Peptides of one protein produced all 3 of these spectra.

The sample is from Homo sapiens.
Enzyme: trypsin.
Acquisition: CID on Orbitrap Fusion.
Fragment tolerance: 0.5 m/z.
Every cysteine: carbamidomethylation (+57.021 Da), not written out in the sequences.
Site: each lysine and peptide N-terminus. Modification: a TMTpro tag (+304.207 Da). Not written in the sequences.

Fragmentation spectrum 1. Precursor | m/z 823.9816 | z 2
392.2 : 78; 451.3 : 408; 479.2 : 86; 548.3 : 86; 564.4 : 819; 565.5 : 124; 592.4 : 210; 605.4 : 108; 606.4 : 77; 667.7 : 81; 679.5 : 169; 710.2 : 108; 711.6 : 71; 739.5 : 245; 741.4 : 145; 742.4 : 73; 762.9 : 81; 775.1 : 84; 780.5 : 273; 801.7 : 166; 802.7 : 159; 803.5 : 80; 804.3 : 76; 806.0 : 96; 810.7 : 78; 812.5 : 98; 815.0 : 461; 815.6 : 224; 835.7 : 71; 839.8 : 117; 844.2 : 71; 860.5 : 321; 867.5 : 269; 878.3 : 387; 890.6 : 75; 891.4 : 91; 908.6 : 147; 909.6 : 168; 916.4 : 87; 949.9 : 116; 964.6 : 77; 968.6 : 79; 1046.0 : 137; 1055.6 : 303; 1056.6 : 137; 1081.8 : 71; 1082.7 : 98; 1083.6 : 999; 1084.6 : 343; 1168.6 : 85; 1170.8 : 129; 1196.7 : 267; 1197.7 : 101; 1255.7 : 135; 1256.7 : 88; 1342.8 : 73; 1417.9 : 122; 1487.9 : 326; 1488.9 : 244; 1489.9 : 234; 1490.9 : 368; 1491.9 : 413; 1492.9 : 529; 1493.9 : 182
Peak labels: 679.5 = y3 +DLK, 780.5 = y4 +T, 908.6 = y5 +Q, 1055.6 = y6 +F, 1168.6 = y7 +L, 1255.7 = y8 +S, 392.2 = b1 +S, 479.2 = b2 +S, 592.4 = b3 +L, 739.5 = b4 +F, 867.5 = b5 +Q, 968.6 = b6 +T, 1083.6 = b7 +D, 1196.7 = b8 +L, 890.6 = y5-H2O, 711.6 = a4, 451.3 = y1 or a2, 564.4 = y2 or a3, 815.0 = precursor-H2O²⁺, 1056.6 = y6 isotope, 1084.6 = b7 isotope, 1197.7 = b8 isotope, 1256.7 = y8 isotope
Suggested sequence: SSLFQTDLK [0.99]

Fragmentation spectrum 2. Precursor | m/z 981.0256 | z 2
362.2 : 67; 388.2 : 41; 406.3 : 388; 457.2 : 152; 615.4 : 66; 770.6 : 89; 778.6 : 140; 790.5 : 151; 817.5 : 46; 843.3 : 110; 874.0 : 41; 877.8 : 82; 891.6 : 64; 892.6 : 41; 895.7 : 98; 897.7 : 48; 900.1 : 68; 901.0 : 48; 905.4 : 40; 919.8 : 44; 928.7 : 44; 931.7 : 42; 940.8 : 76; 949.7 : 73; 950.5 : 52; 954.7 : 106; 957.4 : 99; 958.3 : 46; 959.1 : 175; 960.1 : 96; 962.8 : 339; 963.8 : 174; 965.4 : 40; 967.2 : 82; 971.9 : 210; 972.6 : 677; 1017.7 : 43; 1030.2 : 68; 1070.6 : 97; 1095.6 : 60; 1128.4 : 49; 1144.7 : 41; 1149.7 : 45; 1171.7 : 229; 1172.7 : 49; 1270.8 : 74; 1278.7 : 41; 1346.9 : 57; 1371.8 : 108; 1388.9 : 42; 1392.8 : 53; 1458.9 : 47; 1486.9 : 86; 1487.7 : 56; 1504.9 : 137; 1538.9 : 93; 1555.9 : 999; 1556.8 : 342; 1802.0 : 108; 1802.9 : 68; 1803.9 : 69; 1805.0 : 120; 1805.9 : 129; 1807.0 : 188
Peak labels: 457.2 = y4, 615.4 = y6 +SA, 843.3 = y8 +NN, 957.4 = y9 +N, 1070.6 = y10 +L, 1171.7 = y11 +T, 1270.8 = y12 +V, 1371.8 = y13 +T, 1458.9 = y14 +S, 1555.9 = y15 +P, 778.6 = y15²⁺, 406.3 = b1 +T, 790.5 = b5, 891.6 = b6 +T, 1346.9 = b10, 1504.9 = b12 +SA, 1538.9 = y15-NH3, 1486.9 = b12-H2O, 971.9 = precursor-H2O²⁺, 892.6 = b6 isotope, 958.3 = y9 isotope, 1172.7 = y11 isotope, 1556.8 = y15 isotope
Suggested sequence: TPSTVTLNNNSAPANR [0.99]

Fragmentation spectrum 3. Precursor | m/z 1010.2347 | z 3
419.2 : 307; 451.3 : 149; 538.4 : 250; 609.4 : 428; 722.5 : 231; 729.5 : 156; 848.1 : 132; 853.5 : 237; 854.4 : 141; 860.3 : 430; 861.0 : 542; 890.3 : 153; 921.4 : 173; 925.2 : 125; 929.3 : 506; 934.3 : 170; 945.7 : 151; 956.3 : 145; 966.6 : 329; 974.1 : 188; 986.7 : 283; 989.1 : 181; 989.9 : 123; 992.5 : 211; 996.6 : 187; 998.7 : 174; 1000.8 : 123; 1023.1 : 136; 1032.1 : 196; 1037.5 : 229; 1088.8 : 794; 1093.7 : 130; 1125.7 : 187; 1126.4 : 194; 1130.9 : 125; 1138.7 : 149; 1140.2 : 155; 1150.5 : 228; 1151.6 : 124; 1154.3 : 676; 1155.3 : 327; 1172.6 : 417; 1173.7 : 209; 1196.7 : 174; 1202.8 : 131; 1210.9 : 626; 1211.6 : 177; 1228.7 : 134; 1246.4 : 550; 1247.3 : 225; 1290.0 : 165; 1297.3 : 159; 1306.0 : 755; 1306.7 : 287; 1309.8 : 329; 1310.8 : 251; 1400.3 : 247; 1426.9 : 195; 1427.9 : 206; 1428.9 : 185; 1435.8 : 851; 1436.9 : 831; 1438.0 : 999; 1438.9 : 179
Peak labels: 451.3 = y1 +K, 538.4 = y2 +S, 609.4 = y3 +A, 722.5 = y4 +I, 853.5 = y5 +M, 966.6 = y6 +L, 1138.7 = y8 +TA, 1309.8 = y10 +GN, 929.3 = y12²⁺ +KD, 986.7 = y13²⁺ +D, 1093.7 = y15²⁺ +LT, 1150.5 = y16²⁺ +N, 1306.0 = y19²⁺ +PNV, 419.2 = b1 +N, 729.5 = b4 +PNV, 1172.6 = b8, 860.3 = b10²⁺ +KD, 996.6 = b13²⁺ +GNT, 1032.1 = b14²⁺ +A, 1088.8 = b15²⁺ +L, 1154.3 = b16²⁺ +M, 1210.9 = b17²⁺ +I, 1246.4 = b18²⁺ +A, 1290.0 = b19²⁺ +S, 1023.1 = b14-H2O²⁺, 854.4 = y5 isotope, 1173.7 = b8 isotope, 1310.8 = y10 isotope
Suggested sequence: NPNVNLTDKDGNTALMIASK [0.99]

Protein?
Kinase D-interacting substrate of 220 kDa (KIDINS220, Q9ULH0).